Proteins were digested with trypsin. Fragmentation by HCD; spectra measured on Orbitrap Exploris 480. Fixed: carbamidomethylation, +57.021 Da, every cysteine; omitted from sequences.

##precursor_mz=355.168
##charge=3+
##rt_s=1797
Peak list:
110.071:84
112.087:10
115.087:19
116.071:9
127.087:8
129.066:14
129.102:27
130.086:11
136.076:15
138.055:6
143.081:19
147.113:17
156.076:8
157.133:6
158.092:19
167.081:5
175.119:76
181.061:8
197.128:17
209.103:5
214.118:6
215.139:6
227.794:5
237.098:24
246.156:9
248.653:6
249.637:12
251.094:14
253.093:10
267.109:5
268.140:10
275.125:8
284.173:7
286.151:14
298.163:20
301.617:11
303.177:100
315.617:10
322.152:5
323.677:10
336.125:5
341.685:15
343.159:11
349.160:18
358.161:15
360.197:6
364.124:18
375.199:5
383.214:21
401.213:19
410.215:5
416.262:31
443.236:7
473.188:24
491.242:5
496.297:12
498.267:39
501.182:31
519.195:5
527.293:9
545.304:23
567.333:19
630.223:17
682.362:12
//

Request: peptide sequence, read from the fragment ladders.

From precursor m/z 355.168 and charge 3+, the neutral mass comes to 1062.482 Da.

y series (read from the C-terminus; start 19.018, water plus a proton):
y1 175.119: +156.101 = R
y2 246.156: +71.037 = A
y3 303.177: +57.021 = G
y4 416.262: +113.085 = L/I
y5 545.304: +129.042 = E
y6 682.362: +137.058 = H
Taking the last y ion from MH+ leaves 381.13 = a gap, not read here

Putting the steps together: (381.13 Da)HELGAR. This is not a full sequence. Read L as L or I.

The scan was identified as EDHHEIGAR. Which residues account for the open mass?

381.13: EDH, 381.128 by calculation
Its calculated mass is 1062.484 Da, and the precursor gives 1062.482.

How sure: 99%
Explained peaks:
- 110.071: imm. H
- 112.087: imm. R-NH3
- 129.066: int GA
- 158.092: y1-NH3
- 175.119: y1
- 246.156: y2
- 251.094: b4-H2O++
- 253.093: int DH
- 267.109: int HE
- 275.125: int HH
- 286.151: y3-NH3
- 303.177: y3
- 315.617: b5-H2O++
- 341.685: y6++
- 364.124: b3-H2O
- 401.213: y7-H2O++
- 410.215: y7++
- 416.262: y4
- 501.182: b4-H2O
- 519.195: b4
- 527.293: y5-H2O
- 545.304: y5
- 630.223: b5-H2O
- 682.362: y6